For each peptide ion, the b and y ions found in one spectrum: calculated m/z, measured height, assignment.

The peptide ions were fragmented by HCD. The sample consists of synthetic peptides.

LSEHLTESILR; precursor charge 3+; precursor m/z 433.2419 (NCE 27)
175.119   13 y1+ | 201.123   8 b2+ | 201.147   2 y3++ | 288.203   27 y2+ | 290.658   1 b5++ |
341.182   1 b6++ | 401.287   10 y3+ | 405.703   2 b7++ | 449.219   2 b8++ | 467.225   19 b4+ |
484.780   53 y8++ | 488.319   38 y4+ | 549.301   8 y9++ | 580.309   4 b5+ | 592.817   100 y10++ |
617.362   27 y5+ | 681.357   6 b6+ | 718.409   47 y6+ | 810.399   1 b7+ | 831.493   30 y7+ |
897.431   4 b8+ | 968.552   4 y8+

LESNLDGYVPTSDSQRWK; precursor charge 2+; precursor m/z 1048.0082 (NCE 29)
243.134   8 b2+ | 330.166   4 b3+ | 444.209   11 b4+ | 489.293   3 y3+ | 552.775   5 y9++ |
557.293   8 b5+ | 672.320   11 b6+ | 704.384   15 y5+ | 712.352   6 y12++ | 819.411   6 y6+ |
892.405   7 b8+ | 906.443   4 y7+ | 991.473   9 b9+ | 1007.490   4 y8+ | 1088.526   4 b10+ |
1104.543   100 y9+ | 1203.612   16 y10+ | 1366.675   3 y11+ | 1423.696   17 y12+ | 1538.723   10 y13+

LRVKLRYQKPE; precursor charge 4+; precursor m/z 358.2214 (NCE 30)
148.060   11 y1+ | 245.113   100 y2+ | 270.192   62 b2+ | 305.724   5 b5++ | 353.226   8 b8+++ |
369.261   13 b3+ | 373.208   10 y3+ | 383.774   10 b6++ | 387.564   3 y9+++ | 395.924   20 b9+++ |
410.719   11 y6++ | 439.598   56 y10+++ | 465.306   7 b7++ | 467.261   84 y7++ | 497.356   11 b4+ |
529.335   48 b8++ | 531.309   18 y8++ | 580.843   3 y9++ | 593.383   30 b9++ | 664.330   3 y5+

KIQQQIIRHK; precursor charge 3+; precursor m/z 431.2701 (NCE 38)
147.113   40 y1+ | 242.186   9 b2+ | 284.172   23 y2+ | 440.273   49 y3+ | 498.303   16 b4+ |
553.357   100 y4+ | 582.354   14 y9++ | 666.441   63 y5+ | 794.500   42 y6+ | 922.558   53 y7+

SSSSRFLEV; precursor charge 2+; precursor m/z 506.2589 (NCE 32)
118.086   41 y1+ | 175.071   35 b2+ | 247.129   7 y2+ | 326.656   2 b6++ | 383.198   1 b7++ |
447.719   1 b8++ | 505.237   22 b5+ | 652.305   29 b6+ | 663.382   5 y5+ | 750.414   24 y6+ |
765.389   54 b7+ | 837.446   100 y7+ | 894.432   61 b8+ | 924.479   12 y8+

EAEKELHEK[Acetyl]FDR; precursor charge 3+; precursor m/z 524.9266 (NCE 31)
175.119   36 y1+ | 201.087   14 b2+ | 290.146   10 y2+ | 304.164   1 y4++ | 330.130   1 b3+ |
368.685   5 y5++ | 419.209   9 b7++ | 437.214   100 y3+ | 458.225   12 b4+ | 493.756   64 y7++ |
558.278   42 y8++ | 568.783   2 b9++ | 587.267   8 b5+ | 607.320   50 y4+ | 622.325   83 y9++ |
686.846   61 y10++ | 699.830   8 b11++ | 700.351   5 b6+ | 722.365   25 y11++ | 736.362   97 y5+ |
837.410   4 b7+ | 873.421   21 y6+ | 966.453   1 b8+ | 986.505   13 y7+ | 1115.548   8 y8+

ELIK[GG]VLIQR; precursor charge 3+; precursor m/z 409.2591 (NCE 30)
175.119   24 y1+ | 208.634   3 y3++ | 265.176   2 y4++ | 303.178   38 y2+ | 416.262   100 y3+ |
435.780   6 y6++ | 492.322   2 y7++ | 529.346   81 y4+ | 598.356   2 b4+ | 628.414   36 y5+ |
697.424   2 b5+ | 870.552   4 y6+